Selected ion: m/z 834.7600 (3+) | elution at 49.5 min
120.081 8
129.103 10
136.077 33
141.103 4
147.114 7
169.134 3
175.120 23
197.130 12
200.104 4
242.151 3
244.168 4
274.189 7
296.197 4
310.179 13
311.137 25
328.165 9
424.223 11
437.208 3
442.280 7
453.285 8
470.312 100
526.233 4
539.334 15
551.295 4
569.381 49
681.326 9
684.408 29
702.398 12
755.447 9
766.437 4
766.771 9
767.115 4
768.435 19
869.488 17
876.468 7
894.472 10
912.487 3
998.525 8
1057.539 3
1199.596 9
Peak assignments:
175.120,y1 +R
274.189,y2 +V
470.312,y4 +PV
569.381,y5 +V
684.408,y6 +D
755.447,y7 +A
869.488,y8 +N
998.525,y9 +E
1199.596,y12 +GGS
200.104,b2 +QA
328.165,b3 +Q
912.487,b8
453.285,y4-NH3
311.137,b3-NH3
424.223,b4-NH3
551.295,b5-H2O
681.326,b6-NH3
894.472,b8-H2O
1057.539,b9-H2O
169.134,internal VP-CO
197.130,internal VP
242.151,internal QL
296.197,internal VPV
136.077,imm(Y)
Proposed peptide: QAQLQELTYLN[Deamidated]GGSENADVPVVR (0.90) / QAQLQELTYLNGGSENADVPVVR via the M+1 peak (0.10)
The 1 Da shift has two readings: isotope or deamidation.
PTMs: deamidation on N11
Monoisotopic mass: 2501.2398 Da
Protein match: KH domain-containing, RNA-binding, signal transduction-associated protein 3 (KHDRBS3, O75525)
Protein positions: 165-187
Order not fixed by the main ion series: Q1-A2, L4-T8, Y9-N11, G12-S14, P20-V21

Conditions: Organism of origin: Homo sapiens. Proteolysis: trypsin. How were the ions fragmented? By HCD.